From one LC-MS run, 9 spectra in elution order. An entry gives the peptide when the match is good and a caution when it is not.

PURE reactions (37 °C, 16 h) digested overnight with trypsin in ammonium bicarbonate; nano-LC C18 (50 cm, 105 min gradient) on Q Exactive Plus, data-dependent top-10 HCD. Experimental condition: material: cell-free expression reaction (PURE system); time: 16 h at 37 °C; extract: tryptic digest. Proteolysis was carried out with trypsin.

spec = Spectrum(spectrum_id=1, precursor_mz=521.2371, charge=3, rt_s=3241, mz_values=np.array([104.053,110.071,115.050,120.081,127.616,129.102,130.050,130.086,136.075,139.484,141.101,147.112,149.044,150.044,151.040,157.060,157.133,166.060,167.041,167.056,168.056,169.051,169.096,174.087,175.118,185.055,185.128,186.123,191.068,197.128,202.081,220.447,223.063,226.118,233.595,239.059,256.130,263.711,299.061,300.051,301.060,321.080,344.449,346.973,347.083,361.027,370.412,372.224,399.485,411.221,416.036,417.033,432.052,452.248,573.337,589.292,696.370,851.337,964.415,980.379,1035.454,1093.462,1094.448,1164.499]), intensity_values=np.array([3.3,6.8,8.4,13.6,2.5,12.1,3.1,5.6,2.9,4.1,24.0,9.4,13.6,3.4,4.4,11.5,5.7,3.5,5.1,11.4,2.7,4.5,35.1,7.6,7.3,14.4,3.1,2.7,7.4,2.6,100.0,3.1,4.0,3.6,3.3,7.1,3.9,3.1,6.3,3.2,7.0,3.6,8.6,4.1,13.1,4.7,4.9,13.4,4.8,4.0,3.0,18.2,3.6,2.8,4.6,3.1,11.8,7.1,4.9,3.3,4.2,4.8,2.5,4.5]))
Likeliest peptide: SNVPALEAC(+305.07)PQK
P(correct): 85%
Molecular formula: C63H104N18O24S2
Theoretical neutral mass: 1560.6912 Da
Order not shown by the fragments: S1-N2, V3-P4, A8-C9, P10-Q11
Marked peaks: {"b2": 202.081, "b2-NH3": 185.055, "y3": 372.224, "y1-H2O": 129.102, "y1": 147.112, "a2": 174.087, "y5": 851.337, "y1-NH3": 130.086, "y7": 1093.462, "y8": 1164.499, "internal-PALE": 411.221, "y6": 980.379}

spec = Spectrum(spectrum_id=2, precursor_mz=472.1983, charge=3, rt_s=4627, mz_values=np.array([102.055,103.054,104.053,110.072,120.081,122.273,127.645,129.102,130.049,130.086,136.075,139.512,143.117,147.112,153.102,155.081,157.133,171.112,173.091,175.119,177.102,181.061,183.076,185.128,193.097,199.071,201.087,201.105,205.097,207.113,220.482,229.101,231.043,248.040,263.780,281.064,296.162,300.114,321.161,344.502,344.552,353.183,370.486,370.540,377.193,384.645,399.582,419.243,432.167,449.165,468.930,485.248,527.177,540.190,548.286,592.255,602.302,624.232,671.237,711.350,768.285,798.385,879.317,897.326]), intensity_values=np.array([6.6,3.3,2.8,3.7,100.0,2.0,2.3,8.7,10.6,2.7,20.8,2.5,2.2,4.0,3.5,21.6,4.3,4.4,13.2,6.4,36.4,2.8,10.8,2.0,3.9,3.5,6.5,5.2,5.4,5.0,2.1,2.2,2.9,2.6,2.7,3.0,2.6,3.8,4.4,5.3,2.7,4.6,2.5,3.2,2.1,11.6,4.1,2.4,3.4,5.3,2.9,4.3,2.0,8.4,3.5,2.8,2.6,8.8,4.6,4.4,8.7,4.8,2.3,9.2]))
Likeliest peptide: EALGFPMC(+305.07)NK
P(correct): 35%
Marked peaks: {"F immonium": 120.081, "a2": 173.091, "b2-H2O": 183.076, "y5": 897.326, "y1-H2O": 129.102, "a1": 102.055, "b2": 201.087, "y5^2": 449.165, "b4-H2O": 353.183, "y1": 147.112, "M immonium": 104.053, "y1-NH3": 130.086, "b3-H2O": 296.162}

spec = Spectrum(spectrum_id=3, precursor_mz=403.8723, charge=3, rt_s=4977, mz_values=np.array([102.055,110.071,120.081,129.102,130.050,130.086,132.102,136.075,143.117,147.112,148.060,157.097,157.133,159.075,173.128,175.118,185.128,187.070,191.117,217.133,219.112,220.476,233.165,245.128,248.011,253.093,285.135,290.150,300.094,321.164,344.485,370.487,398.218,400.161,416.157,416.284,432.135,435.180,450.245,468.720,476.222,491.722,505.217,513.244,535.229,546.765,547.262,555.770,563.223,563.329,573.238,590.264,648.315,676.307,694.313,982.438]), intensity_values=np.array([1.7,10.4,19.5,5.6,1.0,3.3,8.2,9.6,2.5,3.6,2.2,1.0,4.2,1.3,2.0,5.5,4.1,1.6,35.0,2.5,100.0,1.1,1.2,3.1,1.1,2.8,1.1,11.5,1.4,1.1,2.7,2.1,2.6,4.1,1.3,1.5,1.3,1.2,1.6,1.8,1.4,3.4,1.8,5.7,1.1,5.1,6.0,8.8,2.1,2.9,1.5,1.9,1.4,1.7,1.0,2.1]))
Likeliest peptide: VGEEVEIVGIK + a calcium ion in place of two protons (+37.947 Da) (site open)
P(correct): 35%
Marked peaks: {"y10^2": 555.770, "y10-NH3^2": 547.262, "a2": 129.102, "y10-H2O^2": 546.765, "y1": 147.112, "y1-NH3": 130.086, "E immonium": 102.055, "y4": 416.284, "b2": 157.097}

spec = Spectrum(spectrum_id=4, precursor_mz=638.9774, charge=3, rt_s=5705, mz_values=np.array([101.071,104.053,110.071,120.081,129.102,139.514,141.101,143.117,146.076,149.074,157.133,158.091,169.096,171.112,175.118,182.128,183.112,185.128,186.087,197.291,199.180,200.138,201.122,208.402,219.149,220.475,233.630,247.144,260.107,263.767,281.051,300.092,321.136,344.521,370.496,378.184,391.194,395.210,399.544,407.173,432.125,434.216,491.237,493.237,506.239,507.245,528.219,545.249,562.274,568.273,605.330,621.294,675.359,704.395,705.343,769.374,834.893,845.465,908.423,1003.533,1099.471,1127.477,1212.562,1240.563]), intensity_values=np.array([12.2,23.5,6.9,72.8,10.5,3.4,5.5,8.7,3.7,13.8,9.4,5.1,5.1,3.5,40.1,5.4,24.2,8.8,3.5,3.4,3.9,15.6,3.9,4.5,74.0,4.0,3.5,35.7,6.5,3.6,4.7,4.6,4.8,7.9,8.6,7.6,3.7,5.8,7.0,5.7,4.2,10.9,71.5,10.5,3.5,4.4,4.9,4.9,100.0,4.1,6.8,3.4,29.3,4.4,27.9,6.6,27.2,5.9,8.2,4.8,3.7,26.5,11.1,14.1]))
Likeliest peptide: VFMQPASEGTGIIAGGAMR with a sodium ion in place of a proton (+21.982 Da) (unlocalised)
P(correct): 90%
Marked peaks: {"y6": 562.274, "a2": 219.149, "F immonium": 120.081, "y5": 491.237, "y1": 175.118, "b2": 247.144, "y7": 675.359, "y15^2": 705.343, "y17^2": 834.893, "b11": 1127.477, "M immonium": 104.053, "b12": 1240.563, "Q immonium": 101.071, "a12": 1212.562, "y4": 434.216, "internal-IA-CO": 157.133, "internal-IA": 185.128, "internal-GI-CO": 143.117, "y18^2": 908.423, "b3": 378.184, "y16^2": 769.374, "internal-MQ": 260.107, "y9": 845.465, "internal-FMQ": 407.173, "internal-PA-CO": 141.101, "internal-PA": 169.096, "y1-NH3": 158.091, "y6-NH3": 545.249, "y11": 1003.533, "internal-AGG": 186.087, "internal-GI": 171.112, "b4": 506.239, "y13^2": 621.294}

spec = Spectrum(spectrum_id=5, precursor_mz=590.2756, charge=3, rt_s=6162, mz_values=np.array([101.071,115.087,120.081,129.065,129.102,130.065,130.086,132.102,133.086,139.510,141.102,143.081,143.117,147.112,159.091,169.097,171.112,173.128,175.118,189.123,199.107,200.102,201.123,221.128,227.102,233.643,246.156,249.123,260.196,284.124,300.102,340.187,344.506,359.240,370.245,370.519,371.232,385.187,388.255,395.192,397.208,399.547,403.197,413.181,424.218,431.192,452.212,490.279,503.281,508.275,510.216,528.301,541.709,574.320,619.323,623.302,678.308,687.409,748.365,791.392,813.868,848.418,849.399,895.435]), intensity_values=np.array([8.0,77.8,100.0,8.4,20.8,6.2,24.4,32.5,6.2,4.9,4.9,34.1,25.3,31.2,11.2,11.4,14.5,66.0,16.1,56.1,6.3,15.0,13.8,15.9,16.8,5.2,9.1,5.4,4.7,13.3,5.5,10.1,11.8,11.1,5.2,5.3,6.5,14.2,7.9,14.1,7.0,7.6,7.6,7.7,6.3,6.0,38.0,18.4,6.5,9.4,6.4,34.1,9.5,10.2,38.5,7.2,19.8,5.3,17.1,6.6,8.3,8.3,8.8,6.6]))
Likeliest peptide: AAGAELVGMEDLADQIK with a calcium ion in place of two protons (+37.947 Da) (unlocalised)
P(correct): 90%
Marked peaks: {"a2": 115.087, "b2": 143.081, "y1": 147.112, "y1-NH3": 130.086, "y1-H2O": 129.102, "b3": 200.102, "y5": 574.320, "y15^2": 813.868, "Q immonium": 101.071, "y3": 388.255, "y3-NH3": 371.232, "y4": 503.281, "y6": 687.409, "y3-H2O": 370.245, "y2": 260.196}

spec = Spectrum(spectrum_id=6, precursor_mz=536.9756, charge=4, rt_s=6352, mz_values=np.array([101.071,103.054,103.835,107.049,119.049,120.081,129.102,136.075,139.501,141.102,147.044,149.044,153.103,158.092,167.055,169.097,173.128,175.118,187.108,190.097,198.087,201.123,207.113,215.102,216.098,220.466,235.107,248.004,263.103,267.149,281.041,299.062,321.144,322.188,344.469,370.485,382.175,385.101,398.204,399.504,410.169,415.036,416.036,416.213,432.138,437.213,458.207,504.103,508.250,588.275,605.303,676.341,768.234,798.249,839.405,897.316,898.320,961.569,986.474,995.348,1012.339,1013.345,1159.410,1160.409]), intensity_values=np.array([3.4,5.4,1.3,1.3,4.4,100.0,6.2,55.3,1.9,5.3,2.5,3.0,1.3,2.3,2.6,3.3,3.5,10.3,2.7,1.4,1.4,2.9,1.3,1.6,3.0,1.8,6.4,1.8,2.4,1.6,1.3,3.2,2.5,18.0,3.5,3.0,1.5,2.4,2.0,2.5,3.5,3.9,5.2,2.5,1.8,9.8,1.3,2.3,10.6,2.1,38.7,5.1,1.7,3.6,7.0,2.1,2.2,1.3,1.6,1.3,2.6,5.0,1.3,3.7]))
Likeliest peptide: ISQSVDDVDFFYAPADFR and an iron(III) ion in place of three protons (+52.911 Da), position not fixed by the fragments
P(correct): 90%
Marked peaks: {"F immonium": 120.081, "Y immonium": 136.075, "y5": 605.303, "y2": 322.188, "y4": 508.250, "y1": 175.118, "y3": 437.213, "y7": 839.405, "internal-YA": 235.107, "internal-AP-CO": 141.102, "y6": 676.341, "b7": 798.249, "a2": 173.128, "internal-DFF": 410.169, "Q immonium": 101.071, "internal-AP": 169.097, "internal-SQ": 216.098, "b2": 201.123, "internal-SV": 187.108, "b9": 1012.339, "b4": 416.213, "internal-DF": 263.103, "y1-NH3": 158.092, "b8 13C": 898.320, "b8": 897.316, "y5-NH3": 588.275, "b4-H2O": 398.204, "internal-DV": 215.102, "y8": 986.474, "internal-FYA": 382.175, "internal-SQ-H2O": 198.087, "internal-FFY": 458.207, "b10": 1159.410, "internal-YA-CO": 207.113}

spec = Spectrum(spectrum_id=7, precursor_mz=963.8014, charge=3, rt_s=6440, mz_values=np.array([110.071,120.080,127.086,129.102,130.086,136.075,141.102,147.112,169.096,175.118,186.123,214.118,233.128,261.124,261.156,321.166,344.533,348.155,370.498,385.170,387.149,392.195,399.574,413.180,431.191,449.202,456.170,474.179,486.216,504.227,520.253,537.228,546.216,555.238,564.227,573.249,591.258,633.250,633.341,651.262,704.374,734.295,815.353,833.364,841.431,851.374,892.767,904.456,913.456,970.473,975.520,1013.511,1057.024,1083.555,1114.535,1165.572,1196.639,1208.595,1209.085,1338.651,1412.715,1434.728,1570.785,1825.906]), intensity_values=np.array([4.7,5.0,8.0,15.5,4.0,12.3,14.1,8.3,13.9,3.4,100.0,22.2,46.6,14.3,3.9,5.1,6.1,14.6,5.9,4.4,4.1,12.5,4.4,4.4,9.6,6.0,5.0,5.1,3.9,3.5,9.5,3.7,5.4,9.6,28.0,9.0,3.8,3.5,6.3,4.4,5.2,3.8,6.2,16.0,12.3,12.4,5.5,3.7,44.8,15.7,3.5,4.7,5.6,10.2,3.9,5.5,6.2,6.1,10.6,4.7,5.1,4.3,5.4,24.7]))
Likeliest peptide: no reliable match

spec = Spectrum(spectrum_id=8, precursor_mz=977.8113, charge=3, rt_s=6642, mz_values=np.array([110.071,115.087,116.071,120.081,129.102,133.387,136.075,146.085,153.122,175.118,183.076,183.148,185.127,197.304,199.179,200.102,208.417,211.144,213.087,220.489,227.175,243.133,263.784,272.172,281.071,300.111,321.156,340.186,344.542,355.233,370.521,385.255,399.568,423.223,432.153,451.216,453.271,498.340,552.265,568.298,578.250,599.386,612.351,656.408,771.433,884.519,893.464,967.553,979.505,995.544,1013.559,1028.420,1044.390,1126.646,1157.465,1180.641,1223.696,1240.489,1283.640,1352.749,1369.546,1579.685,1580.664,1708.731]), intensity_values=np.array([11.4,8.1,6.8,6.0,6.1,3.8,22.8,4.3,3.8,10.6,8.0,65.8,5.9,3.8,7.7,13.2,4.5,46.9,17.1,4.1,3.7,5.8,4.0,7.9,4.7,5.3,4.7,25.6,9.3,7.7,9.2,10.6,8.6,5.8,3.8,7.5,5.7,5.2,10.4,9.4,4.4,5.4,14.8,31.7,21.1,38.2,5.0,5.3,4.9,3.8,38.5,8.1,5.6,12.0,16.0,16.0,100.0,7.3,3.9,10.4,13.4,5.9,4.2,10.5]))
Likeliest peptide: AQC(+305.07)LAHDLPDPLEPLEIDGTLLPR
P(correct): 85%
Molecular formula: C126H203N33O43S2
Theoretical neutral mass: 2930.4154 Da
Order not shown by the fragments: A1-Q2, C3-D7, P9-D10, P11-L12
Marked peaks: {"y11": 1223.696, "internal-LP-CO": 183.148, "internal-LP": 211.144, "y9": 1013.559, "y8": 884.519, "y6": 656.408, "internal-PLE": 340.186, "y7": 771.433, "internal-PD": 213.087, "b8": 1157.465, "y11^2": 612.351, "b10": 1369.546, "b2": 200.102, "y10": 1126.646, "H immonium": 110.071, "y1": 175.118, "y3": 385.255, "b13": 1708.731, "internal-PDPLE": 552.265, "y12": 1352.749, "internal-PLEID": 568.298, "b2-NH3": 183.076, "y2": 272.172, "internal-LL-CO": 199.179, "internal-LA": 185.127, "b12": 1579.685, "internal-LE": 243.133, "internal-LPDP": 423.223, "internal-LEPL": 453.271, "b7": 1044.390, "y5": 599.386, "y4": 498.340, "y9-H2O": 995.544, "internal-LL": 227.175}

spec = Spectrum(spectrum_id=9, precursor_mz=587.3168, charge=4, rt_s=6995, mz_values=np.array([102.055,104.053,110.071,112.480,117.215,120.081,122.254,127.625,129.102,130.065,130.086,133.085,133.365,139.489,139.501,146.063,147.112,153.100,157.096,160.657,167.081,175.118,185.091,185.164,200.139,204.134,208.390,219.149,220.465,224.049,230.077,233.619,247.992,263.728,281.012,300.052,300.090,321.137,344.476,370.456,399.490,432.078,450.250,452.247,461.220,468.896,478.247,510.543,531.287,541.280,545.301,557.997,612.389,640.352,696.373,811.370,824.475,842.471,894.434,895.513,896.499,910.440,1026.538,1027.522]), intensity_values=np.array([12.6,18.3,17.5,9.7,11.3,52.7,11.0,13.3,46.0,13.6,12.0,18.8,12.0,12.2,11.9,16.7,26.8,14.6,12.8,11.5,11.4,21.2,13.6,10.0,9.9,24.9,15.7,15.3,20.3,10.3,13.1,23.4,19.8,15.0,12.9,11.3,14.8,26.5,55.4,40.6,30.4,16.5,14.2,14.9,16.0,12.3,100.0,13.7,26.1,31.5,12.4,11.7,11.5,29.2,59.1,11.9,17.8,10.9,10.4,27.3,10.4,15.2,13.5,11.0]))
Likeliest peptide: N(+0.98)NIAHM(+15.99)LVLPSLMAAIVTQHR
P(correct): 50%
Also possible: NN(+0.98)IAHM(+15.99)LVLPSLMAAIVTQHR, probability 35%
Marked peaks, assuming the first: {"y4": 541.280, "y5": 640.352, "y8": 895.513, "y1": 175.118, "M immonium": 104.053, "y7": 824.475, "H immonium": 110.071, "b8": 910.440, "y9": 1026.538, "b2": 230.077, "b7": 811.370}